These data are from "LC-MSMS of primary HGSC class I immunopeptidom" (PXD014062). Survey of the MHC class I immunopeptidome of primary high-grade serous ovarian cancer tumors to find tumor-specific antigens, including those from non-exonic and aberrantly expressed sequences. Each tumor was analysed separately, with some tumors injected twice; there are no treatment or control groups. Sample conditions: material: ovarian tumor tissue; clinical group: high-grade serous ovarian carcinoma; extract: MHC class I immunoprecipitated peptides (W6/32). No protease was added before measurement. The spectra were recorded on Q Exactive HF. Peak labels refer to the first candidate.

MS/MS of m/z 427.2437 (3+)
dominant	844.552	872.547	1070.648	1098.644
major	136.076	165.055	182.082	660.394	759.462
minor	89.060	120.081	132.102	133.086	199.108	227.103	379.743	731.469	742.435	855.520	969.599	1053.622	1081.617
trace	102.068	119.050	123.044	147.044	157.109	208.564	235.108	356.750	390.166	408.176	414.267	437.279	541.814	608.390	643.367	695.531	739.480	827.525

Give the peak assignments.
1070.648: a9+; 1098.644: b9+; 872.547: b7+; 844.552: a7+; 136.076: imm(Y); 182.082: y1+; 660.394: b5+; 759.462: b6+; 731.469: a6+; 969.599: b8+; 227.103: internal PE; 742.435: b6-NH3+; 855.520: b7-NH3+; 1081.617: b9-NH3+; 120.081: imm(F); 199.108: internal PE-CO; 390.166: y3-H2O+; 643.367: b5-NH3+; 408.176: y3+; 235.108: internal FS

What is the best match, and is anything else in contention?
RLFSRVIPEY - high

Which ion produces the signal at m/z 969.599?
Ion b8+ is the peak at m/z 969.599: the first 8 residues (RLFSRVIP), charge 1+.

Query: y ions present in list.
y1 and y3.

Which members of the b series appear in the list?
b5, b6, b7, b8 and b9.